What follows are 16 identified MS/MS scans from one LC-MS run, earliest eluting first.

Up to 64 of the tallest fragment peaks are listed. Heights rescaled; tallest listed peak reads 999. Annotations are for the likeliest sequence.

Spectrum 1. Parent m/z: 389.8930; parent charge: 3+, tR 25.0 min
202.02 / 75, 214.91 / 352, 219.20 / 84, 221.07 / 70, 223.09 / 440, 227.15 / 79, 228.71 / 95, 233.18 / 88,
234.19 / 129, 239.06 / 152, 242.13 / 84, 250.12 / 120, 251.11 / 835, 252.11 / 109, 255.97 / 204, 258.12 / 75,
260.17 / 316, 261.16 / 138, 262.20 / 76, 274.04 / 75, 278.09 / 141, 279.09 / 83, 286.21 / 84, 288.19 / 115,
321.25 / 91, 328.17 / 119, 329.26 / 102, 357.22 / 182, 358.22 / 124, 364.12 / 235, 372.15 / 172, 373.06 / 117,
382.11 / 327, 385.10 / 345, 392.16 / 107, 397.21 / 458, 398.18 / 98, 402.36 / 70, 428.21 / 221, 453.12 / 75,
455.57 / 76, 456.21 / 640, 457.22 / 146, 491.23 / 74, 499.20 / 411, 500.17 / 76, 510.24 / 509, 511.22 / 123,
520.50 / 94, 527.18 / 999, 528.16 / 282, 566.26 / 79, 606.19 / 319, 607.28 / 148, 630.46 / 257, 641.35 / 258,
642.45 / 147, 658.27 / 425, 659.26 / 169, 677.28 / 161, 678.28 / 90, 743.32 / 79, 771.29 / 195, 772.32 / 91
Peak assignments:
260.17 → y2
397.21 → y3
510.24 → y4
641.35 → y5
392.16 → y7²⁺
385.10 → b3
456.21 → b4
228.71 → b4²⁺
527.18 → b5
658.27 → b6
771.29 → b7
242.13 → y2-H2O
239.06 → b2-NH3
428.21 → a4
398.18 → y3 iso1
457.22 → b4 iso1
528.16 → b5 iso1
659.26 → b6 iso1
772.32 → b7 iso1
Top candidate: VREAAMLHIK
Reliability: 99%
Runners-up: none
Share of listed intensity explained: 44%
Bonds covered: 6 of 9
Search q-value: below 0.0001

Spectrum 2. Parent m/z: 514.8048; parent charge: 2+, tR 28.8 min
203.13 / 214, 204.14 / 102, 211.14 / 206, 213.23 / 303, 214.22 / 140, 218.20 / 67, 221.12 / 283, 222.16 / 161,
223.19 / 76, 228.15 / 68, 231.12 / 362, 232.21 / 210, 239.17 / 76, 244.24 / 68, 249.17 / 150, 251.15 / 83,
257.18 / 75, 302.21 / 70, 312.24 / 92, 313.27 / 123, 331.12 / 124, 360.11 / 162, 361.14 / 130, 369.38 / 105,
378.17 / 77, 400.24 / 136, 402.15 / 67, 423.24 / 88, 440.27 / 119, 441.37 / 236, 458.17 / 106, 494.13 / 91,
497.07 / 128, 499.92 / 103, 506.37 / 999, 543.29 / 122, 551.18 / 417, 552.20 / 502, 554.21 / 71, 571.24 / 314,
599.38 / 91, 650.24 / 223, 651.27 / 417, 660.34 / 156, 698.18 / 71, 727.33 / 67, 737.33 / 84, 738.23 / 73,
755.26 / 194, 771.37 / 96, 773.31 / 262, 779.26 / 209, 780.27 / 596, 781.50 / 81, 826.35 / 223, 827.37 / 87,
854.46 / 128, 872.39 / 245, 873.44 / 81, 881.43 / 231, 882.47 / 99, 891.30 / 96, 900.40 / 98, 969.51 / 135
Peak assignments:
361.14 → y3
458.17 → y4
660.34 → y6
773.31 → y7
872.39 → y8
440.27 → b4
571.24 → b5
755.26 → b7
854.46 → b8
257.18 → y2-NH3
239.17 → b2-NH3
423.24 → b4-NH3
554.21 → b5-NH3
650.24 → b6-H2O
651.27 → b6-NH3
737.33 → b7-H2O
228.15 → a2
543.29 → a5
727.33 → a7
873.44 → y8 iso1
Top candidate: RVIAMPSVR
Reliability: 99%
Runners-up: none
Share of listed intensity explained: 27%
Bonds covered: 8 of 8
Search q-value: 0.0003

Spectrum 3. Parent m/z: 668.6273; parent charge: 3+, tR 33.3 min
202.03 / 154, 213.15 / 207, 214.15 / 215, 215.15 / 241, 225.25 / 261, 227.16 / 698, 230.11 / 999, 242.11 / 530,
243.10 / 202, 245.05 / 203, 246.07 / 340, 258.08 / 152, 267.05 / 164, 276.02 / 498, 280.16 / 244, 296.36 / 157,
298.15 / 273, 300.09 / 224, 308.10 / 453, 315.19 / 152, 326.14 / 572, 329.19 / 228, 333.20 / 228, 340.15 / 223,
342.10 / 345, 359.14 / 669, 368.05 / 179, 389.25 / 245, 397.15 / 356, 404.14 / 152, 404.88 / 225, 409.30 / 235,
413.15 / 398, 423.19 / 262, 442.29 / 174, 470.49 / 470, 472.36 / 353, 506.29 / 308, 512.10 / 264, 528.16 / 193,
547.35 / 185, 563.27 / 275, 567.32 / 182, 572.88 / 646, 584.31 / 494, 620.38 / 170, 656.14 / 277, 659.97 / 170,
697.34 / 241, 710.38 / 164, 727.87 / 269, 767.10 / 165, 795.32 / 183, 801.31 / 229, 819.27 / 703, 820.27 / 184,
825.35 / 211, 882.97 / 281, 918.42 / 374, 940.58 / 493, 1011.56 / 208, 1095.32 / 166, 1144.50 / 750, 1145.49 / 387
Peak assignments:
276.02 → y2
413.15 → y3
528.16 → y4
656.14 → y5
819.27 → y6
918.42 → y7
1144.50 → y9
572.88 → y9²⁺
710.38 → y11²⁺
767.10 → y12²⁺
230.11 → b2
359.14 → b3
472.36 → b4
258.08 → y2-H2O
801.31 → y6-H2O
342.10 → b3-NH3
567.32 → b5-H2O
584.31 → b10-H2O²⁺
202.03 → a2
820.27 → y6 iso1
1145.49 → y9 iso1
Top candidate: NDELLC(+57.02)DPEVYQDHEK
Reliability: 99%
Runners-up: none
Share of listed intensity explained: 42%
Bonds covered: 11 of 15
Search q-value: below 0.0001

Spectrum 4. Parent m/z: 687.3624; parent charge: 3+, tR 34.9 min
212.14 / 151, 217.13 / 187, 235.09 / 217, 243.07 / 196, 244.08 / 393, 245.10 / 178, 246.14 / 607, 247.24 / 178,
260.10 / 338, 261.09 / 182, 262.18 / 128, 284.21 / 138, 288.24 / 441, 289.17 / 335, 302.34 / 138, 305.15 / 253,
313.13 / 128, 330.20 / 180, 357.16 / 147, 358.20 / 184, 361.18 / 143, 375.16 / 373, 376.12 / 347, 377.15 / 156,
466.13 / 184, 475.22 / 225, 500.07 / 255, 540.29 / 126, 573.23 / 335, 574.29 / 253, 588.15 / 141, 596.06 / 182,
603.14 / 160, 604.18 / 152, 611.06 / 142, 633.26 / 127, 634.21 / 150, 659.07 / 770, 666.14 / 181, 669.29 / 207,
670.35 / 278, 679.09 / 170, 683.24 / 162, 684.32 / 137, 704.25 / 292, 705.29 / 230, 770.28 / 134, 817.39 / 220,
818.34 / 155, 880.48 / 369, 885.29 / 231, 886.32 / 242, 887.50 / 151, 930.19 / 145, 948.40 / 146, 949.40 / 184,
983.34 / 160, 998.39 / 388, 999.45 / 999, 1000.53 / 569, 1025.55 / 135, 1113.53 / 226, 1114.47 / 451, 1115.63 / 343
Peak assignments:
475.22 → y3
633.26 → y5
770.28 → y6
983.34 → y8
659.07 → y11²⁺
302.34 → b3
284.21 → b3-H2O
Top candidate: TTVSELLPHVVNHGTYHR
Reliability: 90%
Runners-up: none
Share of listed intensity explained: 11%
Bonds covered: 6 of 17
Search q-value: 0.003

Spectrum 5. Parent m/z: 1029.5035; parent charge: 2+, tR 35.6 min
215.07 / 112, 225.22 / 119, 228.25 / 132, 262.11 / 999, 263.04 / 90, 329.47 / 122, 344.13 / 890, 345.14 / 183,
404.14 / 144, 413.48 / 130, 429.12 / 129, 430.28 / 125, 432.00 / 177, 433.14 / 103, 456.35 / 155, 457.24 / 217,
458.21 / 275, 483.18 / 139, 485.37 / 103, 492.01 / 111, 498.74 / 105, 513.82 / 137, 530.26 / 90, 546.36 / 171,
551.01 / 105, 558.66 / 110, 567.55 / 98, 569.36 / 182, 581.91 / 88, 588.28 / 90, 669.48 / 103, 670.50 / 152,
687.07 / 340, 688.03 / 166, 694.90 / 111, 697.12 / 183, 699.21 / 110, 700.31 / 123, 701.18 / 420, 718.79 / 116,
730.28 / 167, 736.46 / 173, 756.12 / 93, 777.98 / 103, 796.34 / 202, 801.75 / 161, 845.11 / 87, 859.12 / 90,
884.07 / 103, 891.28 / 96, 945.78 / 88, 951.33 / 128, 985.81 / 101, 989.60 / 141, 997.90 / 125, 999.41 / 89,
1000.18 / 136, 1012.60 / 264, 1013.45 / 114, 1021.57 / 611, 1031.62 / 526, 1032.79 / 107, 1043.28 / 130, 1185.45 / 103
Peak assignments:
262.11 → y2
700.31 → y5
1185.45 → y10
701.18 → y12²⁺
Top candidate: RISHYSEAVALMHWDSR
Reliability: 90%
Runners-up: none
Share of listed intensity explained: 14%
Bonds covered: 4 of 16
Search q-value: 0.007

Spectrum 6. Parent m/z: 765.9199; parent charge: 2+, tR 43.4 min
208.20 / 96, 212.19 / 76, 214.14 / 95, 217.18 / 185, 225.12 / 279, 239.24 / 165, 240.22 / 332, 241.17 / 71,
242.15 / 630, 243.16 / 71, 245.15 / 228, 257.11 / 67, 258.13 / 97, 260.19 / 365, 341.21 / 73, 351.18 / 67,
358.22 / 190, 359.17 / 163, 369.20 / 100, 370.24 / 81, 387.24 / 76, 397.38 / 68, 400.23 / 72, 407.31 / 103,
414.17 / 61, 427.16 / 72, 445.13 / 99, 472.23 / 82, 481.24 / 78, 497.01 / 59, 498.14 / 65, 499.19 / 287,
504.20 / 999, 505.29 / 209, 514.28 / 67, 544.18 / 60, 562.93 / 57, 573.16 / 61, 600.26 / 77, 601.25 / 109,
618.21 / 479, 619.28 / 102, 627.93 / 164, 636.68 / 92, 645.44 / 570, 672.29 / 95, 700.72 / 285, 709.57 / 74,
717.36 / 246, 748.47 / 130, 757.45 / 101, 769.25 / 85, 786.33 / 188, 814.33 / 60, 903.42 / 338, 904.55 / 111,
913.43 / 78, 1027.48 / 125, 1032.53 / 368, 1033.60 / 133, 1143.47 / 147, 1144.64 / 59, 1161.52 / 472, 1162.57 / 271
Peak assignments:
260.19 → y2
407.31 → y3
504.20 → y4
618.21 → y5
717.36 → y6
903.42 → y7
1032.53 → y8
1161.52 → y9
645.44 → y10²⁺
499.19 → b4
814.33 → b6
913.43 → b7
1027.48 → b8
514.28 → b8²⁺
601.25 → y5-NH3
1143.47 → y9-H2O
225.12 → b2-NH3
481.24 → b4-H2O
214.14 → a2
786.33 → a6
242.15 → b2 or y2-H2O
505.29 → y4 iso1
619.28 → y5 iso1
904.55 → y7 iso1
1033.60 → y8 iso1
1144.64 → y9-H2O iso1
1162.57 → y9 iso1
Top candidate: LQKEEWVNPFLK
Reliability: 99%
Runners-up: none
Share of listed intensity explained: 64%
Bonds covered: 9 of 11
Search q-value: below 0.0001

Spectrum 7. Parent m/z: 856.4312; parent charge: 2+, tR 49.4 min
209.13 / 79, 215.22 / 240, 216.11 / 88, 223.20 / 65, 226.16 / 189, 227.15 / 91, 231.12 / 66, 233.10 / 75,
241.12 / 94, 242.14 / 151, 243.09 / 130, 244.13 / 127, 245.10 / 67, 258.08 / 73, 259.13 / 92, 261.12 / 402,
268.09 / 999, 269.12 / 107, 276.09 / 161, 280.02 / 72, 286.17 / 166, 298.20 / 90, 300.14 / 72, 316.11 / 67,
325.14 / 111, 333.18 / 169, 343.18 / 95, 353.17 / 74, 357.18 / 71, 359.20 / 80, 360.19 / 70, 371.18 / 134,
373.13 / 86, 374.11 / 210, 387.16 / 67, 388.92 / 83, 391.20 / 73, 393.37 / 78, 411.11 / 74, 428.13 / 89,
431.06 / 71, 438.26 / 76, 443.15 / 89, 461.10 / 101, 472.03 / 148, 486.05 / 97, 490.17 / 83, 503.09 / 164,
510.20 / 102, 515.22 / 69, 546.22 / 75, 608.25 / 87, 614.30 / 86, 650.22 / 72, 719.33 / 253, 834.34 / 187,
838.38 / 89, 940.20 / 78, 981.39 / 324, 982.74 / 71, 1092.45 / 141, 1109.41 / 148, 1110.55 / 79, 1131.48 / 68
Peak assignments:
261.12 → y2
374.11 → y3
503.09 → y4
719.33 → y6
834.34 → y7
981.39 → y8
1109.41 → y9
215.22 → b2
286.17 → b3
357.18 → y3-NH3
614.30 → y5-H2O
1092.45 → y9-NH3
546.22 → y9-H2O²⁺
268.09 → b3-H2O
438.26 → b5-H2O
258.08 → a3
371.18 → a4
1110.55 → y9 iso1
Top candidate: LTALGFQFDSEEINK
Reliability: 99%
Runners-up: none
Share of listed intensity explained: 47%
Bonds covered: 9 of 14
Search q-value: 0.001

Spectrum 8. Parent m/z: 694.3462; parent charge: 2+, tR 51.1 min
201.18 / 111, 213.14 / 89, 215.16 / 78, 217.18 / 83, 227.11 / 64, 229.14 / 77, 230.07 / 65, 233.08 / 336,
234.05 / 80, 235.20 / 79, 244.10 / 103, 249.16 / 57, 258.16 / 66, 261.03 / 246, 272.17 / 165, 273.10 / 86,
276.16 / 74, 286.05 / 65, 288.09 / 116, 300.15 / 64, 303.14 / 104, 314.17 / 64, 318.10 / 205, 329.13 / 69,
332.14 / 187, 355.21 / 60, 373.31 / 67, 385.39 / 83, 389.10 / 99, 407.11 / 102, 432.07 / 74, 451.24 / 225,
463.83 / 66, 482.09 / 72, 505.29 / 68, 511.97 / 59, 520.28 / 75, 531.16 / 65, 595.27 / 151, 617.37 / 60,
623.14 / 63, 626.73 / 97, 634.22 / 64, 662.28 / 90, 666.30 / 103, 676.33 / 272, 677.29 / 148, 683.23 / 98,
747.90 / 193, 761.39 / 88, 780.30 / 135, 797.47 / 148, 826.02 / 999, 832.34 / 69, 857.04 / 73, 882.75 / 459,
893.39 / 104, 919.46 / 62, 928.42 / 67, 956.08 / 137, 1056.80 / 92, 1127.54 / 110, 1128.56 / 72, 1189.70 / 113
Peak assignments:
276.16 → y2
389.10 → y3
617.37 → y5
780.30 → y6
893.39 → y7
1127.54 → y9
261.03 → b2
332.14 → b3
258.16 → y2-H2O
300.15 → y5-H2O²⁺
314.17 → b3-H2O
233.08 → a2
1128.56 → y9 iso1
Top candidate: MEAYLYLDLEK
Reliability: 99%
Runners-up: none
Share of listed intensity explained: 20%
Bonds covered: 7 of 10
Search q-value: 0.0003

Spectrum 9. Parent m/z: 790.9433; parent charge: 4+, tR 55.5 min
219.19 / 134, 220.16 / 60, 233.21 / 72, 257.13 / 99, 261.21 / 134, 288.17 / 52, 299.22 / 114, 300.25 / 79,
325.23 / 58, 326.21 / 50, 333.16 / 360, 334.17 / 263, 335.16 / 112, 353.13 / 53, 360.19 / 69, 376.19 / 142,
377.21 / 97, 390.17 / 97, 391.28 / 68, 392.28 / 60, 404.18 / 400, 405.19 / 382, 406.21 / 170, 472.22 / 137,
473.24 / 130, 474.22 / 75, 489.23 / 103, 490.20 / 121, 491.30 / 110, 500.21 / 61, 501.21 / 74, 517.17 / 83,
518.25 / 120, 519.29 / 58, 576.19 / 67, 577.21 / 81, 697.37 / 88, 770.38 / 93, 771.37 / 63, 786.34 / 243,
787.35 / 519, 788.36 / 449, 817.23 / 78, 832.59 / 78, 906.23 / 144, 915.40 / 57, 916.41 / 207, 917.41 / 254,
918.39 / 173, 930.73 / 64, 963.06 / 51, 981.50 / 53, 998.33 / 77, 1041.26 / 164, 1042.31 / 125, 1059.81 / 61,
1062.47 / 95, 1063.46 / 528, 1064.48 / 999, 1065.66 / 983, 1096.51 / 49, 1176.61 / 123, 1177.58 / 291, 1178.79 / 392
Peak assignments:
517.17 → y5
770.38 → y8
1041.26 → y20²⁺
1176.61 → y23²⁺
697.37 → b7
Top candidate: KVLEAGVLNGVSAIFGMHNKPDLPVGTIGVK
Reliability: 90%
Runners-up: none
Share of listed intensity explained: 5%
Bonds covered: 5 of 30
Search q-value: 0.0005

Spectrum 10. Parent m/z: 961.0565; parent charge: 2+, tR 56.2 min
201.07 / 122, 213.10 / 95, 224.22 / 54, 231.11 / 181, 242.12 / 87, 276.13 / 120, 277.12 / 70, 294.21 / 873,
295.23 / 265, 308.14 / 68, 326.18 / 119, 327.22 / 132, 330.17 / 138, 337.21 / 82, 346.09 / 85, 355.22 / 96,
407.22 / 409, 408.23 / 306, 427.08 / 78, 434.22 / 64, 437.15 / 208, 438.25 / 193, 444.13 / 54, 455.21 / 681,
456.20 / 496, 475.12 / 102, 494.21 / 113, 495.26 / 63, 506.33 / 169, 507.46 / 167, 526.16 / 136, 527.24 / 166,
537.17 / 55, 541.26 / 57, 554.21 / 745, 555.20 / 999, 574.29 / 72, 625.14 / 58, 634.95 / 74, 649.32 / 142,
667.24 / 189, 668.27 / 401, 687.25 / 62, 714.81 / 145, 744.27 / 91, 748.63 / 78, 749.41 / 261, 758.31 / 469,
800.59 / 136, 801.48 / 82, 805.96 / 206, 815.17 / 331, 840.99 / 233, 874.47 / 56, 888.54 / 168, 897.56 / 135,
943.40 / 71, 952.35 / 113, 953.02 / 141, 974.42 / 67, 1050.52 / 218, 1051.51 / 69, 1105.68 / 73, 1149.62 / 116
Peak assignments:
294.21 → y2
407.22 → y3
494.21 → y4
625.14 → y5
475.12 → y8²⁺
242.12 → b2
355.22 → b3
541.26 → b5
758.31 → b13²⁺
276.13 → y2-H2O
224.22 → b2-H2O
337.21 → b3-H2O
800.59 → b7-NH3
327.22 → a3
952.35 → precursor-H2O²⁺
801.48 → b7-NH3 iso1
Top candidate: KLLGEFERPLLMSIFK
Reliability: 99%
Runners-up: none
Share of listed intensity explained: 25%
Bonds covered: 8 of 15
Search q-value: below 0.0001

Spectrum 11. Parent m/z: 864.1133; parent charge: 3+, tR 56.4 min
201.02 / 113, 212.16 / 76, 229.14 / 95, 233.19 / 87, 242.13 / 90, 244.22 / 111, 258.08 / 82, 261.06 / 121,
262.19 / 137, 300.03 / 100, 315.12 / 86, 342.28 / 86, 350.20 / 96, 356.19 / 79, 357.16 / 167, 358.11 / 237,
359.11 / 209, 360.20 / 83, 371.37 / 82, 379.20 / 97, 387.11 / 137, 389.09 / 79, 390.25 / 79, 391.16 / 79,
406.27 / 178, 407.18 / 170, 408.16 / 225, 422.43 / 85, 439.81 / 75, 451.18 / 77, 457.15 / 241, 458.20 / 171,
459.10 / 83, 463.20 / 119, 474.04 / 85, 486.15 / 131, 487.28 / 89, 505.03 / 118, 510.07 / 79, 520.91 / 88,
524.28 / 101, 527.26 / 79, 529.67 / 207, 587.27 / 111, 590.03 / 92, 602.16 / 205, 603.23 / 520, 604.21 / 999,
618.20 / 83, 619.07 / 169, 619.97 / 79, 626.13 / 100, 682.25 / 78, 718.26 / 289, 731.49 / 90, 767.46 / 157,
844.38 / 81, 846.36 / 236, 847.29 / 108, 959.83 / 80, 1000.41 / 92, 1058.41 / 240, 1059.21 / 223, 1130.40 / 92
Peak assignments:
1058.41 → y10
350.20 → b3
463.20 → b4
844.38 → b8
1000.41 → b19²⁺
258.08 → y2-H2O
731.49 → b7 or b13²⁺
Top candidate: VHLLPNGIDLELFAPNGQAADEEK
Reliability: 90%
Runners-up: none
Share of listed intensity explained: 9%
Bonds covered: 5 of 23
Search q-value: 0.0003

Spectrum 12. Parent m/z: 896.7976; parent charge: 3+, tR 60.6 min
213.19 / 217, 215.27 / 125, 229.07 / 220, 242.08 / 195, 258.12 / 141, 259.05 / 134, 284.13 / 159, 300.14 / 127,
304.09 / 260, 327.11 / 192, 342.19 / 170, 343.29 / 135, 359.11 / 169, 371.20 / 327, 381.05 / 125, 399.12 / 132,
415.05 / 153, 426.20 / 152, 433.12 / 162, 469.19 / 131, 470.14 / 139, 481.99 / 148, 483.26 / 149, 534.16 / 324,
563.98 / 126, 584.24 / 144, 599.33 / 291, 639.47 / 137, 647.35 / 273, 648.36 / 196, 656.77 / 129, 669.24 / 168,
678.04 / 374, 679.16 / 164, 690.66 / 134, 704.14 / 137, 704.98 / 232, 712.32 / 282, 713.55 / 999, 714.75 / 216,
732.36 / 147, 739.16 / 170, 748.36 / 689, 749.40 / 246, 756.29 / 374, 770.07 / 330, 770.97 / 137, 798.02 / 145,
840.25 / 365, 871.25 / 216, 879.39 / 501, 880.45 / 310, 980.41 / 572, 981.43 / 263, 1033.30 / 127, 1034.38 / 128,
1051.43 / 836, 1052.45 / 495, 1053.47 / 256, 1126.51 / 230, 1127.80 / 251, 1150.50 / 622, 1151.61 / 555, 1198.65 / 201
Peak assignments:
304.09 → y2
433.12 → y3
534.16 → y4
647.35 → y5
748.36 → y6
879.39 → y7
980.41 → y8
1051.43 → y9
1150.50 → y10
258.12 → b2
371.20 → b3
599.33 → b5
300.14 → b5²⁺
712.32 → b6
1126.51 → b10
563.98 → b10²⁺
678.04 → b12²⁺
713.55 → b13²⁺
770.07 → b14²⁺
1034.38 → y9-NH3
749.40 → y6 iso1
880.45 → y7 iso1
981.43 → y8 iso1
1052.45 → y9 iso1
1151.61 → y10 iso1
Top candidate: TRIPMLQNGDIDAIVATMTITEER
Reliability: 99%
Runners-up: none
Share of listed intensity explained: 58%
Bonds covered: 16 of 23
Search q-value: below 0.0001

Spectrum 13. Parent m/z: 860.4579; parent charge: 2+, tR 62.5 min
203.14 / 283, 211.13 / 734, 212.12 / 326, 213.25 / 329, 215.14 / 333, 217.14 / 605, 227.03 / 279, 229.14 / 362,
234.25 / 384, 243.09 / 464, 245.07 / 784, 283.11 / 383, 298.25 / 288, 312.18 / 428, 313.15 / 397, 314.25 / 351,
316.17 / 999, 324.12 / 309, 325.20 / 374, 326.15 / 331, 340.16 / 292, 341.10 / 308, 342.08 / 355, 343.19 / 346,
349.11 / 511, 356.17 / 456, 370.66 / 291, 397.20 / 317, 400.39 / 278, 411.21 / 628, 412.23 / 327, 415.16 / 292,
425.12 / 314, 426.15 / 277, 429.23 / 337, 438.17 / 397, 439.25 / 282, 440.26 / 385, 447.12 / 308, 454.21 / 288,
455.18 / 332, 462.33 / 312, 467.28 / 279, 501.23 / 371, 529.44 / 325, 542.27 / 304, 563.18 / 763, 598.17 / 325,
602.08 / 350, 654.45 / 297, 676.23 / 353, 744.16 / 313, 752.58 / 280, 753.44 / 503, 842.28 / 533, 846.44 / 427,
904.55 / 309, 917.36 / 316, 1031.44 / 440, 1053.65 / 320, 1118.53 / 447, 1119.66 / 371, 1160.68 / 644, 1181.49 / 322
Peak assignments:
234.25 → y2
349.11 → y3
462.33 → y4
563.18 → y5
676.23 → y6
846.44 → y8
917.36 → y9
1031.44 → y10
1160.68 → y11
245.07 → b2
316.17 → b3
447.12 → b4
227.03 → b2-H2O
298.25 → b3-H2O
429.23 → b4-H2O
542.27 → b5-H2O
217.14 → a2
Top candidate: MLAMLENAGLITLDSK
Reliability: 99%
Runners-up: none
Share of listed intensity explained: 32%
Bonds covered: 12 of 15
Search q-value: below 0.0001

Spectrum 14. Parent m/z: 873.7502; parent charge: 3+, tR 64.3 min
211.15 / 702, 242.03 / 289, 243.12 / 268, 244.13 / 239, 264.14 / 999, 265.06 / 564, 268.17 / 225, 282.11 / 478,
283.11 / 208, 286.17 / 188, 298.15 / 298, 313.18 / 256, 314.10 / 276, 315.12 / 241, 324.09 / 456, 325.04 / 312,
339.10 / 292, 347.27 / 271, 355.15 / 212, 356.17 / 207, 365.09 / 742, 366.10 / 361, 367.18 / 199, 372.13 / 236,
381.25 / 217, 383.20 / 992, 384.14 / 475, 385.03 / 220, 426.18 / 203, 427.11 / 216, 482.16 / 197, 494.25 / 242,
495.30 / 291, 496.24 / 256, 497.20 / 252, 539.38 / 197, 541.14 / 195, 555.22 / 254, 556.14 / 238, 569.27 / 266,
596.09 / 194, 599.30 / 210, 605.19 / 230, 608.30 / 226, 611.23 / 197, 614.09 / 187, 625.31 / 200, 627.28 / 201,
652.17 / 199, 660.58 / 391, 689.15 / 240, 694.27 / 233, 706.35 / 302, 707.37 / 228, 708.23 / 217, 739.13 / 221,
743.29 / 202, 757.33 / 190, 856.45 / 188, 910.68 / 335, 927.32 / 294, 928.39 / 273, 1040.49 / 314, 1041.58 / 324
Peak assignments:
347.27 → y3
694.27 → y6
660.58 → y12²⁺
482.16 → b4
569.27 → b5
Top candidate: GFNYSATLDMAEPITQSVDTMLSK
Reliability: 90%
Runners-up: none
Share of listed intensity explained: 7%
Bonds covered: 5 of 23
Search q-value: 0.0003

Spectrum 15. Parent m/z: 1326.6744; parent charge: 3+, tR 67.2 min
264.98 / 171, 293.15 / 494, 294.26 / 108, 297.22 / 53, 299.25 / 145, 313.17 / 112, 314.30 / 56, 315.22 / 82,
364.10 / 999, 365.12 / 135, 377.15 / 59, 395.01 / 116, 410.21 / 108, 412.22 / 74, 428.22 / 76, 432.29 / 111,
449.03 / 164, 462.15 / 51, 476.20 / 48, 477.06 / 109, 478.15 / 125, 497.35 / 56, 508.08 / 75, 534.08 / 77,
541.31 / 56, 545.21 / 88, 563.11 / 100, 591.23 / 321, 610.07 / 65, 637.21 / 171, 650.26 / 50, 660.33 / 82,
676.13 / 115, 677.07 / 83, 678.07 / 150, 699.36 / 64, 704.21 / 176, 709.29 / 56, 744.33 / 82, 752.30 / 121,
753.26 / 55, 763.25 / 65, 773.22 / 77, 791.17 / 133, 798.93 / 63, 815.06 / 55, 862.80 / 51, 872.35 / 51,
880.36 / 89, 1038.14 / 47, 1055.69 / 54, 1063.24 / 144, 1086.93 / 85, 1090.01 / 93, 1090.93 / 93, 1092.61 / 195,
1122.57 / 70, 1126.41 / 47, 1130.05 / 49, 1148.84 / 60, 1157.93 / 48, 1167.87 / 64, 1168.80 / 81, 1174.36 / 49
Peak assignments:
395.01 → y3
508.08 → y4
637.21 → y5
752.30 → y6
880.36 → y7
497.35 → y8²⁺
1122.57 → y9
872.35 → y14²⁺
1090.01 → y18²⁺
1063.24 → y27³⁺
293.15 → b2
364.10 → b3
477.06 → b4
534.08 → b5
591.23 → b6
704.21 → b7
791.17 → b8
773.22 → b8-H2O
264.98 → a2
563.11 → a6
365.12 → b3 iso1
753.26 → y6 iso1
Top candidate: YEAIGGISPLAQITEQQAHNLEQHLNEIQDEITFK
Reliability: 99%
Runners-up: none
Share of listed intensity explained: 53%
Bonds covered: 16 of 34
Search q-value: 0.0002

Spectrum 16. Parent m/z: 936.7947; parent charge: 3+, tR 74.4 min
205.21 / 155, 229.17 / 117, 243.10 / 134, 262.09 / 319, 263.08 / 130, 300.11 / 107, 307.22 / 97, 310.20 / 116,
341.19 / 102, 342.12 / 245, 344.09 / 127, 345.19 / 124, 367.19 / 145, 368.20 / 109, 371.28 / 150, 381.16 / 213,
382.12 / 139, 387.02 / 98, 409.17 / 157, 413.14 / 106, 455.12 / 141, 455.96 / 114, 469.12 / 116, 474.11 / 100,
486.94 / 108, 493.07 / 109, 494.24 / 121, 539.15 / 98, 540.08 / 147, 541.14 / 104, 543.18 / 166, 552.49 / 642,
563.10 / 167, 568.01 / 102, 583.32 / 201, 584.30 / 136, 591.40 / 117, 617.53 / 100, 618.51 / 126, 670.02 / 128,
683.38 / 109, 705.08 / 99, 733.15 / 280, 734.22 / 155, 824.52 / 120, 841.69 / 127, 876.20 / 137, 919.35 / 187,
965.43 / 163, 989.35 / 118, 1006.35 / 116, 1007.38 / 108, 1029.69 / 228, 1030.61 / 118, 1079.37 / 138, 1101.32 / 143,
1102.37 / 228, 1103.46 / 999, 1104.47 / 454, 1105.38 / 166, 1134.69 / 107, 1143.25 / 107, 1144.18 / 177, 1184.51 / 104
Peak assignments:
563.10 → y4
733.15 → y6
367.19 → y6²⁺
1006.35 → y9
1103.46 → y10
552.49 → y10²⁺
683.38 → y12²⁺
300.11 → b3
876.20 → b8
989.35 → b9
1102.37 → b10
734.22 → y6 iso1
1104.47 → y10 iso1
Top candidate: GLEANYDLILLDLMMPGTDGIEVC(+57.02)R
Reliability: 90%
Runners-up: none
Share of listed intensity explained: 34%
Bonds covered: 9 of 24
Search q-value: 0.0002

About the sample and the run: The sample under study is from Bacillus subtilis subsp. subtilis NCIB 3610 = ATCC 6051 = DSM 10. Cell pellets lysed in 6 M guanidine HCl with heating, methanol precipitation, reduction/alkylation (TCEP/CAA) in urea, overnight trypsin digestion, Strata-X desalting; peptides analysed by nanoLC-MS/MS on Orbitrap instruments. The sample: strain: NCIB 3610; material: pellicle biofilm cells; time: 28 h. Protease for the digest: trypsin. Fragment ions were generated by HCD. Expect fragment mass errors of up to 0.5 m/z.